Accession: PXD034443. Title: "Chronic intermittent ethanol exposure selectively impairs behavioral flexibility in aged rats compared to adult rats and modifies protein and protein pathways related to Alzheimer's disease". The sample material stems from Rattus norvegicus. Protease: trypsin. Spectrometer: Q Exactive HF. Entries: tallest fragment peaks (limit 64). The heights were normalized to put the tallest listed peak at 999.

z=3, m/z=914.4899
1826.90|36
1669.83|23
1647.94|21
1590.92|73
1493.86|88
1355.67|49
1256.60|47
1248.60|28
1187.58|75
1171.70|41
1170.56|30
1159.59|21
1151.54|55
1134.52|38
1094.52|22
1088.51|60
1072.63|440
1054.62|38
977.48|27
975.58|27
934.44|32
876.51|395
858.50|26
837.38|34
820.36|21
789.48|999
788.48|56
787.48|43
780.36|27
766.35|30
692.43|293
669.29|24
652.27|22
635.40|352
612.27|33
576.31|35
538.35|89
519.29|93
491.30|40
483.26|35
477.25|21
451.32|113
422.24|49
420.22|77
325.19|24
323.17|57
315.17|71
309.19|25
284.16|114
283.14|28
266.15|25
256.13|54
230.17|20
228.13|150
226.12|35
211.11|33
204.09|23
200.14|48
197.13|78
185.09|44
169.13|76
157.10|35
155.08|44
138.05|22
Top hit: NLSPAPANSNQGPPPQVPVSPGPSK(+304.21)
Posterior probability: 0.99
Alternatives: none close
Mass error: +0.4 ppm
Bond coverage: 15 of 24
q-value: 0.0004
Observed mass: 2740.448 Da
Residues whose order the peaks leave open: N1-L2, P4-A5, P6-Q11, P14-Q16
Labelled peaks: 789.48 -> y5, 1072.63 -> y8, 876.51 -> y6, 635.40 -> y3, 692.43 -> y4, 228.13 -> b2, 284.16 -> internal-PVS, 451.32 -> y1, 519.29 -> internal-PPPQV, 538.35 -> y2, 1493.86 -> y12, 197.13 -> internal-VP, 420.22 -> internal-PPPQ, 169.13 -> internal-VP-CO, 1590.92 -> y13, 315.17 -> b3, 323.17 -> internal-PPQ, 1151.54 -> b12, 256.13 -> internal-SPA, 422.24 -> internal-PPQV, 200.14 -> a2, 155.08 -> internal-GP, 185.09 -> internal-SP, 1171.70 -> y9, 1054.62 -> y8-H2O, 1134.52 -> b12-NH3, 483.26 -> b5, 157.10 -> internal-SP-CO, 226.12 -> internal-PQ, 211.11 -> b2-NH3, 612.27 -> internal-PANSNQ, 283.14 -> internal-PAN, 1248.60 -> b13, 975.58 -> y7, 858.50 -> y6-H2O, 266.15 -> internal-PAP, 325.19 -> internal-PQV, 1669.83 -> b17, 1094.52 -> b11, 1647.94 -> y14